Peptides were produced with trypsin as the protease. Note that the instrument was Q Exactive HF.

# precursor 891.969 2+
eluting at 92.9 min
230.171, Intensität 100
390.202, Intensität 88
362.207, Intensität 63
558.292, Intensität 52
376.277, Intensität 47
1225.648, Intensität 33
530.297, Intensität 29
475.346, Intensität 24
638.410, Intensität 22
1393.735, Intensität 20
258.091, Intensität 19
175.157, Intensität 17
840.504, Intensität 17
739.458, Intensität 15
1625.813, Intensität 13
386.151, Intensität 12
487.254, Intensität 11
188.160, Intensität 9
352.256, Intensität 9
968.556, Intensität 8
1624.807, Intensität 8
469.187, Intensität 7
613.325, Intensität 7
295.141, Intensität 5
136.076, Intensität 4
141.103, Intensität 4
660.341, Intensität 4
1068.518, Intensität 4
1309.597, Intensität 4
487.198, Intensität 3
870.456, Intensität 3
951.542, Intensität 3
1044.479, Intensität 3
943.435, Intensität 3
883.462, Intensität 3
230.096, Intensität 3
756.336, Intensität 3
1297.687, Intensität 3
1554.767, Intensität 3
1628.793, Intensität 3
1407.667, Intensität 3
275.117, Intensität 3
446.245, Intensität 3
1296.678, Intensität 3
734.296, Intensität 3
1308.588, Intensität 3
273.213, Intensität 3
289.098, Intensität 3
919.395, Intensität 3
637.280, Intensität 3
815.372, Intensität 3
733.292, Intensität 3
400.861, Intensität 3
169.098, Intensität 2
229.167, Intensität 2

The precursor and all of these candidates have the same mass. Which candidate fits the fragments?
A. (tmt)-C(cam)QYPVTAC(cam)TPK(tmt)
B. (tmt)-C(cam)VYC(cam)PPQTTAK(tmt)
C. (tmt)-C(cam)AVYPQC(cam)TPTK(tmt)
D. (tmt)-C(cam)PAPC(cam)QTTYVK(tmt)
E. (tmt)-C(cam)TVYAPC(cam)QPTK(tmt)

Selected: D, (tmt)-C(cam)PAPC(cam)QTTYVK(tmt). Matched b and y ions stand at 4 for A, 4 for B, 4 for C, 18 for D and 4 for E.

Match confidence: very high
Peak identities: y1 +K(tmt) at 376.277, y2 +V at 475.346, y3 +Y at 638.410, y4 +T at 739.458, y5 +T at 840.504, y6 +Q at 968.556, y8 +PC(cam) at 1225.648, y8++ at 613.325, y9 +A at 1296.678, y10 +P at 1393.735, b1 +(tmt)-C(cam) at 390.202, b2 +P at 487.254, b3 +A at 558.292, b5 +PC(cam) at 815.372, b6 +Q at 943.435, b7 +T at 1044.479, b9 +TY at 1308.588, b10 +V at 1407.667, y6-NH3 at 951.542, a1 at 362.207, a3 at 530.297, parent-NH3++ at 883.462, internal PA-CO at 141.103, internal PA at 169.098, internal PC(cam)-CO at 230.096, internal PC(cam) at 258.091, internal C(cam)Q at 289.098, internal PC(cam)Q at 386.151, internal PC(cam)QT at 487.198, imm Y at 136.076, whole tag at 230.171, y9 isotope at 1297.687, b9 isotope at 1309.597